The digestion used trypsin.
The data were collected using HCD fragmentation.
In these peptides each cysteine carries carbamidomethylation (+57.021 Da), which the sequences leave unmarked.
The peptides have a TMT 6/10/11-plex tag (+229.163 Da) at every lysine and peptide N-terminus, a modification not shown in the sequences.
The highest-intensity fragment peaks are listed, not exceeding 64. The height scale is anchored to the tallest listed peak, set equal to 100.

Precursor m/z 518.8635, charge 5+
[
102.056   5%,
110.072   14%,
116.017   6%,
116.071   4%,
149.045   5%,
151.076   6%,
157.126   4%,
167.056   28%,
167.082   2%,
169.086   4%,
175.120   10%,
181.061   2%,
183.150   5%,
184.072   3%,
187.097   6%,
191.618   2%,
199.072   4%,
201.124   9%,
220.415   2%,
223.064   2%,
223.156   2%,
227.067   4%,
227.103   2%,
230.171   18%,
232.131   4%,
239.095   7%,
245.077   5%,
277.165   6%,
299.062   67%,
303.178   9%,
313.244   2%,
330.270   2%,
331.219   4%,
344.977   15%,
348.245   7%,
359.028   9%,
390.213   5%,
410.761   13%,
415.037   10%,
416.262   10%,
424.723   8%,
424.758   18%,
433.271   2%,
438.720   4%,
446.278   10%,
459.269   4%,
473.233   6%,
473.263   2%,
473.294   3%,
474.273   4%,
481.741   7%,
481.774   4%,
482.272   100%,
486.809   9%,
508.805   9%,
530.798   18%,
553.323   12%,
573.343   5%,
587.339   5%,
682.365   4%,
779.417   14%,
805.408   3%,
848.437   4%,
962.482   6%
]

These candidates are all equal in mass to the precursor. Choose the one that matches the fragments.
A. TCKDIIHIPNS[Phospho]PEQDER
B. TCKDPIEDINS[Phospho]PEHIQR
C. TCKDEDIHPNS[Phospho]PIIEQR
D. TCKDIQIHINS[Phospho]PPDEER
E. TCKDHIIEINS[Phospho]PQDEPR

Candidate B. A count of matched b and y ions gives 4 for A, 13 for B, 5 for C, 4 for D and 4 for E.

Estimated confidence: 99%
Peak identities: 102.056 [imm(E)] | 110.072 [imm(H)] | 175.120 [y1] | 227.067 [int ED-H2O] | 227.103 [int PE] | 230.171 [whole tag] | 245.077 [int ED] | 277.165 [y4 2+] | 303.178 [y2] | 331.219 [b1] | 390.213 [y6 2+] | 416.262 [y3] | 424.723 [y7-H3PO4 2+] | 424.758 [b3 2+] | 473.263 [b4-H2O 2+] | 473.294 [int KD] | 481.741 [y8-H3PO4 2+] | 482.272 [b4 2+] | 530.798 [b5 2+] | 553.323 [y4] | 587.339 [b6 2+] | 682.365 [y5] | 779.417 [y6] | 848.437 [y7-H3PO4] | 962.482 [y8-H3PO4]